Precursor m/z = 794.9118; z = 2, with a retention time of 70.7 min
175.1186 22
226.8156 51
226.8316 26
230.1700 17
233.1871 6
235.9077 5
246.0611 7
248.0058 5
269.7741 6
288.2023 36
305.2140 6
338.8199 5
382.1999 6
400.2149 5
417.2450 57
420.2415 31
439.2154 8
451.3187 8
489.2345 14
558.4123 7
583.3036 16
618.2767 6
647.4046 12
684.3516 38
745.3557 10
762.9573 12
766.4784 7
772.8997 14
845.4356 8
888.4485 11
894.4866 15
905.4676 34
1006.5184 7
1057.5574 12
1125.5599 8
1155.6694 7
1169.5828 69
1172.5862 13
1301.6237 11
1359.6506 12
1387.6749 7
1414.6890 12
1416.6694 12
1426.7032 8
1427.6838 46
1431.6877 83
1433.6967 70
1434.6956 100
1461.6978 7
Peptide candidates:
#1 [TMTpro]-DYTPLYDELR, probability 0.99
PTMs: a TMTpro tag on the N-terminus
Elemental formula: C66[13C]7H110N14[15N]2O23
Calculated mass: 1587.8105 Da
Precursor error: -0.9 ppm
Intensity explained: 40%
Cleavages seen: 8 of 9
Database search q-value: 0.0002
Measured neutral mass: 1587.809 Da
Peak identities:
175.1186 22 y1
226.8156 51 unassigned
226.8316 26 unassigned
230.1700 17 unassigned
233.1871 6 unassigned
235.9077 5 unassigned
246.0611 7 unassigned
248.0058 5 unassigned
269.7741 6 unassigned
288.2023 36 y2
305.2140 6 whole tag
338.8199 5 unassigned
382.1999 6 unassigned
400.2149 5 y3-17
417.2450 57 y3
420.2415 31 b1
439.2154 8 unassigned
451.3187 8 unassigned
489.2345 14 PLYD internal
558.4123 7 unassigned
583.3036 16 b2
618.2767 6 PLYDE internal
647.4046 12 unassigned
684.3516 38 b3
745.3557 10 unassigned
762.9573 12 unassigned
766.4784 7 unassigned
772.8997 14 unassigned
845.4356 8 unassigned
888.4485 11 y7-17
894.4866 15 b5
905.4676 34 y7
1006.5184 7 y8
1057.5574 12 b6
1125.5599 8 unassigned
1155.6694 7 unassigned
1169.5828 69 y9
1172.5862 13 b7
1301.6237 11 b8
1359.6506 12 unassigned
1387.6749 7 unassigned
1414.6890 12 unassigned
1416.6694 12 unassigned
1426.7032 8 unassigned
1427.6838 46 unassigned
1431.6877 83 unassigned
1433.6967 70 unassigned
1434.6956 100 unassigned
1461.6978 7 unassigned

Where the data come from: Proteins were proteolysed with trypsin. The instrument used was Orbitrap Fusion Lumos.